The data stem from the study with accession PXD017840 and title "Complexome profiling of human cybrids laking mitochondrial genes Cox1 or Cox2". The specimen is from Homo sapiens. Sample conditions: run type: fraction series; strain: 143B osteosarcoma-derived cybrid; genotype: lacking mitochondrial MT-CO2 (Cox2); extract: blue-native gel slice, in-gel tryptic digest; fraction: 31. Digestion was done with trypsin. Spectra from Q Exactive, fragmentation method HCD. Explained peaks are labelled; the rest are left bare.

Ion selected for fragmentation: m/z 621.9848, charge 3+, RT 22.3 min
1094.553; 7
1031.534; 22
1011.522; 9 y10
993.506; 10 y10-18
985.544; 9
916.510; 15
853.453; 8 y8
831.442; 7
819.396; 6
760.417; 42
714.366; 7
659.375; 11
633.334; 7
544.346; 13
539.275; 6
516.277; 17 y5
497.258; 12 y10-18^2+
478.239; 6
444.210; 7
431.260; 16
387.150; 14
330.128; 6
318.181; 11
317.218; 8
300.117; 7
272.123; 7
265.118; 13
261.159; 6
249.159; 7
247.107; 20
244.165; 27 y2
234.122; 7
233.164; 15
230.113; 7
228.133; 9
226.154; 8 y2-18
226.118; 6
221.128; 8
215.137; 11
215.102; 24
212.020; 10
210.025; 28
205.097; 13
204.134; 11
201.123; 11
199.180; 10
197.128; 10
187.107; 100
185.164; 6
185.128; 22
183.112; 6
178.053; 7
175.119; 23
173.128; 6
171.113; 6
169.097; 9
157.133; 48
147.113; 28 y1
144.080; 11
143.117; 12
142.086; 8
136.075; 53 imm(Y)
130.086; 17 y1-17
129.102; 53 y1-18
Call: [Carbamidomethyl]-ALFGLYMSASHIASNPK
ID confidence: less likely
Other possibilities: RVTFEADENENITVVK - less likely; ALFGLYM[Carbamidomethyl]SASHIASNPK - less likely
Neutral mass: 1862.933 Da